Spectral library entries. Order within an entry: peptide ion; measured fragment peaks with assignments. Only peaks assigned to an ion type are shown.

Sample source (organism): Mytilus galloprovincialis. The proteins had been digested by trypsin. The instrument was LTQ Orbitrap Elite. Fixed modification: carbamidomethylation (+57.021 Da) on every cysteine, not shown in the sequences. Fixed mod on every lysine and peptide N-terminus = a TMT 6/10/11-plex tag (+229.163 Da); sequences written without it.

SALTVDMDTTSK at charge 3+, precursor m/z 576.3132
230.170 | 79 [tag ion]
317.202 | 19 [b1]
360.245 | 14 [a2]
370.228 | 4 [b2-H2O]
376.276 | 39 [y1]
388.239 | 80 [b2]
463.308 | 72 [y2]
473.329 | 27 [a3]
501.324 | 95 [b3]
546.340 | 3 [y3-H2O]
563.285 | 3 [y8++]
564.356 | 70 [y3]
574.377 | 8 [a4]
584.361 | 24 [b4-H2O]
602.372 | 100 [b4]
665.406 | 16 [y4]
Certainty: 99%